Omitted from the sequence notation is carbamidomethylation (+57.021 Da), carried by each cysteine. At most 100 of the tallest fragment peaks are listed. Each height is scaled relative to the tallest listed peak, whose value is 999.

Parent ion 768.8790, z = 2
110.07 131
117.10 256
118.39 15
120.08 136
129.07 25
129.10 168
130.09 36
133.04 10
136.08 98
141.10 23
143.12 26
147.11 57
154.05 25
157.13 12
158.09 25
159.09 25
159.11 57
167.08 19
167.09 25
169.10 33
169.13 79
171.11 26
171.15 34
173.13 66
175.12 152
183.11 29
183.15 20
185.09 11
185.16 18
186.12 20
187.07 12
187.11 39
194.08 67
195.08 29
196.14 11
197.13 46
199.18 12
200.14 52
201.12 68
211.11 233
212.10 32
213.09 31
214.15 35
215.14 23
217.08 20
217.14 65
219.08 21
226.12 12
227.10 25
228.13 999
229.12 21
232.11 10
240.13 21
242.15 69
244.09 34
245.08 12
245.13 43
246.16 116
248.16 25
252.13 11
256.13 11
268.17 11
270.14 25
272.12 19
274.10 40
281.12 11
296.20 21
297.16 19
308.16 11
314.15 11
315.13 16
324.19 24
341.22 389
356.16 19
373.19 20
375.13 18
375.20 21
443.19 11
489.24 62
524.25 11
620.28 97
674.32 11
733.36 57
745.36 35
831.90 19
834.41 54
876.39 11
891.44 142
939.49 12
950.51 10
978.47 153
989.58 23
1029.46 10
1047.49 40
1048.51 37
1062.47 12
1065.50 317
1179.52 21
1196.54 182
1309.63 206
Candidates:
  VQLMSSGTIMNEAR (confident)
Theoretical neutral mass: 1535.7436 Da; Precursor error: -0.1 ppm; Explained intensity: 62%; Bond coverage: 12 of 13; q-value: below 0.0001; Source protein: Pyruvate dehydrogenase E1 component (aceE, B6ELF6); Measured neutral mass: 1535.743 Da; Order not fixed by the main ion series: V1-Q2
Annotation: y1-NH3+ 158.09 | y1+ 175.12 | internal-TI-H2O 197.13 | a2+ 200.14 | b2-NH3+ 211.11 | internal-QL-CO 214.15 | internal-TI 215.14 | internal-LM-CO 217.14 | internal-MS 219.08 | b2+ 228.13 | internal-QL 242.15 | internal-NE 244.09 | internal-LM 245.13 | y2+ 246.16 | internal-NEA 315.13 | b3-NH3+ 324.19 | b3+ 341.22 | internal-QLM 373.19 | internal-MNE 375.13 | y3+ 375.20 | y4+ 489.24 | y10-H2O++ 524.25 | y5+ 620.28 | y6+ 733.36 | y7+ 834.41 | y8+ 891.44 | y9+ 978.47 | y10-H2O+ 1047.49 | b10+ 1048.51 | y10+ 1065.50 | y11-NH3+ 1179.52 | y11+ 1196.54 | y12+ 1309.63

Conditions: Species: Aliivibrio salmonicida LFI1238. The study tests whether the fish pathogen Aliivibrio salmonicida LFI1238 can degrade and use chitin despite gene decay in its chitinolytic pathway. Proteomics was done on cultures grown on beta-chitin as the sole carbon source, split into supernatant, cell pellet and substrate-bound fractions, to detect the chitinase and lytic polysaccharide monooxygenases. Sample details: strain: LFI1238; medium: minimal medium with 1% beta-chitin as sole carbon source; time: mid-exponential phase. Peptides were produced with trypsin as the protease. Run on Q Exactive, fragmented with HCD.